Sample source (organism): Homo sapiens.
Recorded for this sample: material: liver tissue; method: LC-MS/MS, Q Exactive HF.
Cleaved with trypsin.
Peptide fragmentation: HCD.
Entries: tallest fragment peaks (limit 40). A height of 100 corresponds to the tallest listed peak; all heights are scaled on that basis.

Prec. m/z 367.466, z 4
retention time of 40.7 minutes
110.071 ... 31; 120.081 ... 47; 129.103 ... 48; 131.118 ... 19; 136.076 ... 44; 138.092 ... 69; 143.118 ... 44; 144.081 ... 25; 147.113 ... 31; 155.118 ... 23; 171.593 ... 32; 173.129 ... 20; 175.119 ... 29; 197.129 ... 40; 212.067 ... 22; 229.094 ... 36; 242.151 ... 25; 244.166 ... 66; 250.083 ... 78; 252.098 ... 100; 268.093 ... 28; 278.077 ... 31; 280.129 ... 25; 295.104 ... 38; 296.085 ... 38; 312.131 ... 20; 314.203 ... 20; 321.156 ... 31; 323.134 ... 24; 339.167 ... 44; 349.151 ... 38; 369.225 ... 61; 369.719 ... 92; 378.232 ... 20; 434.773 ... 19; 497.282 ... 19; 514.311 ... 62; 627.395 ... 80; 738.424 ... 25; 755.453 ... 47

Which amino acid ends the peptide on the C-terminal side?
K = lysine.

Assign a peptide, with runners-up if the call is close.
NNTVGLIQLNRPK
Probability correct: 0.99

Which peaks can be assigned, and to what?
129.103 [y1-H2O], 147.113 [y1], 212.067 [b2-NH3], 229.094 [b2], 244.166 [y2], 312.131 [b3-H2O], 314.203 [y5^2], 369.719 [y6-NH3^2], 378.232 [y6^2], 434.773 [y7^2], 497.282 [y4-NH3], 514.311 [y4], 627.395 [y5], 738.424 [y6-NH3], 755.453 [y6]

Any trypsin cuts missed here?
It has none.

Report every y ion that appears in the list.
y1, y2, y4, y5, y6 and y7.

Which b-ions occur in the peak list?
b2.